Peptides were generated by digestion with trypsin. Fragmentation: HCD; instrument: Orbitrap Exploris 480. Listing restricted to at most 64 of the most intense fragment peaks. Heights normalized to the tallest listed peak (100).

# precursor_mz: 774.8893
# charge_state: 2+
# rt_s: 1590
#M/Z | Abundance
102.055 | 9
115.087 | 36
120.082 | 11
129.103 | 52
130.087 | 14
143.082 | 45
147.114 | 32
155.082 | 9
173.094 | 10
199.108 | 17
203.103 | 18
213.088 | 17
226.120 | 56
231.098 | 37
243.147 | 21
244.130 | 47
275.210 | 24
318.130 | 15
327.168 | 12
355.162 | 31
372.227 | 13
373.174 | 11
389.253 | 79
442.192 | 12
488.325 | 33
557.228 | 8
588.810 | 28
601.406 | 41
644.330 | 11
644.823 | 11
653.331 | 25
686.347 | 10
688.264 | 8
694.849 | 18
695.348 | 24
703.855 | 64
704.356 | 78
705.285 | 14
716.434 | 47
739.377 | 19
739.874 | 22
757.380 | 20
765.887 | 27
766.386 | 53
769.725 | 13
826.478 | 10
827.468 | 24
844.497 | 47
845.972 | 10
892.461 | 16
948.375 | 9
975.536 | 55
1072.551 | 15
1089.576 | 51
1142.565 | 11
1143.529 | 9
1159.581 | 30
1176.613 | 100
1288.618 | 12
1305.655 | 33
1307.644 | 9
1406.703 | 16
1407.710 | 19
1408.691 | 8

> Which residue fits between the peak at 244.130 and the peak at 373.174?
The interval measures 129.044 and matches glutamate (E), residue mass 129.043.

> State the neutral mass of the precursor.
(m/z − 1.00728) × 2 = 1547.764 Da.

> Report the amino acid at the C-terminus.
K = lysine.

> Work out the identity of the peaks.
y1 +K 147.114; y2 +K 275.210; y3 +N 389.253; y4 +V 488.325; y5 +L 601.406; y6 +D 716.434; y7 +Q 844.497; y8 +M 975.536; y9 +N 1089.576; y10 +S 1176.613; y10^2+ 588.810; y11 +E 1305.655; y11^2+ 653.331; y12 +T 1406.703; y12^2+ 703.855; y13^2+ +A 739.377; b2 +AA 143.082; b3 +T 244.130; b4 +E 373.174; b7 +SNM 705.285; b9 +QD 948.375; y1-18 129.103; y1-17 130.087; y3-17 372.227; y7-18 826.478; y7-17 827.468; y9-17 1072.551; y10-17 1159.581; y11-17 1288.618; y11-18^2+ 644.330; y11-17^2+ 644.823; y12-18^2+ 694.849; y12-17^2+ 695.348; b3-18 226.120; b4-18 355.162; b5-18 442.192; b6-17 557.228; b7-17 688.264; a2 115.087; prec-18^2+ 765.887; prec-17^2+ 766.386; internal AT-18 155.082; internal AT 173.094; internal TE-28 203.103; internal TE-18 213.088; internal TE 231.098; internal NK 243.147; internal TES 318.130; Imm-E 102.055; y12^2+ M+1 704.356; y13^2+ M+1 739.874; y12 M+1 1407.710

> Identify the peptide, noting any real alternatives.
* AATESNMQDLVNKK (0.99)

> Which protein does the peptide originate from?
Large ribosomal subunit protein bL9 (rplI, A0A8S0Y1P9), residues 38 to 51.

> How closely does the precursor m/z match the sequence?
Calculated m/z 774.8880 implies an error of +1.7 ppm.

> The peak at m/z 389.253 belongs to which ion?
m/z 389.253 is assigned as y3, that is, the last 3 residues (NKK), charge 1+.